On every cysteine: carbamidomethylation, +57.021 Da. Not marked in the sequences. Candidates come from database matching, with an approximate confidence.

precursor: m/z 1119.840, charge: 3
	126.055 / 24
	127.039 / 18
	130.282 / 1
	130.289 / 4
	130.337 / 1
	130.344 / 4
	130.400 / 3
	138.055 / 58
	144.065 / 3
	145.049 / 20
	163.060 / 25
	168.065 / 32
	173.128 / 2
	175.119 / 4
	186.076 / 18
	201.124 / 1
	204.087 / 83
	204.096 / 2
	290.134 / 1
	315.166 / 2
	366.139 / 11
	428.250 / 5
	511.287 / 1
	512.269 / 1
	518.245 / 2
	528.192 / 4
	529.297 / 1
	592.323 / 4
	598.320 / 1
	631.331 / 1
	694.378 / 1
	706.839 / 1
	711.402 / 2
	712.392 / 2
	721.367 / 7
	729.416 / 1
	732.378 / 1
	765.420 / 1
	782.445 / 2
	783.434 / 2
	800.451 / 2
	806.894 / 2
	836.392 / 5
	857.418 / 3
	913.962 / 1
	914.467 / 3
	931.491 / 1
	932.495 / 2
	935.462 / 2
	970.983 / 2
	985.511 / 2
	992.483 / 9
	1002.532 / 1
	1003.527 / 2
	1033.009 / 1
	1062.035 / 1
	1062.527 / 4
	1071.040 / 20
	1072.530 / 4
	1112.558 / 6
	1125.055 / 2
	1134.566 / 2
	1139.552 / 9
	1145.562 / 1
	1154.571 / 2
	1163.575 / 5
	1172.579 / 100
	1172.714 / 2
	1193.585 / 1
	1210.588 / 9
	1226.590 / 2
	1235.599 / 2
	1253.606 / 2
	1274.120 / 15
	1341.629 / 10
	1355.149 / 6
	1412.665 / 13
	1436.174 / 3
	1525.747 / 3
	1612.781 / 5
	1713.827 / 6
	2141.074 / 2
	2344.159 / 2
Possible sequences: {"SLN(+1216.42)LTSLAMAFGVDEGTMKR": "90%"}
Modified residues: an N-glycan of composition HexNAc2Hex5 on N3; Formula: C137H229N27O65S2; Monoisotopic mass: 3356.4885 Da; Backbone bonds with an ion: 15 of 19
Fragment annotation: oxonium HexNAc fragment at 138.055, oxonium HexNAc fragment at 144.065, oxonium HexNAc-2H2O at 168.065, a2 at 173.128, y1 at 175.119, oxonium HexNAc-H2O at 186.076, b2 at 201.124, oxonium HexNAc at 204.087, b3 at 315.166, oxonium HexHexNAc at 366.139, b4 at 428.250, b5-H2O at 511.287, b5-NH3 at 512.269, oxonium Hex2HexNAc at 528.192, b5 at 529.297, y5 at 592.323, b6-H2O at 598.320, y13^2 at 706.839, b7-H2O at 711.402, b7-NH3 at 712.392, y6 at 721.367, b7 at 729.416, b8-H2O at 782.445, b8 at 800.451, y15^2 at 806.894, y7 at 836.392, y16^2 at 857.418, y17^2 at 913.962, b9-NH3 at 914.467, b9 at 931.491, y8 at 935.462, y18^2 at 970.983, b10-NH3 at 985.511, y9 at 992.483, b10 at 1002.532, Y0^2 at 1071.040, y10 at 1139.552, Y1^2 at 1172.579, y11 at 1210.588, Y2^2 at 1274.120, y12 at 1341.629, Y3^2 at 1355.149, y13 at 1412.665, Y4^2 at 1436.174, y14 at 1525.747, y15 at 1612.781, y16 at 1713.827, Y0 at 2141.074, Y1 at 2344.159

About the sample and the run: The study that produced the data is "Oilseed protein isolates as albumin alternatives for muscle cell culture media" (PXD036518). Recorded for this sample: organism: Brassica napus; material: rapeseed protein isolate; extract: alkaline extraction, acid precipitation, soluble at pH 7.2, ultrafiltration 3 kDa. Proteolytic enzyme: trypsin. These are HCD spectra acquired on Orbitrap Exploris 480.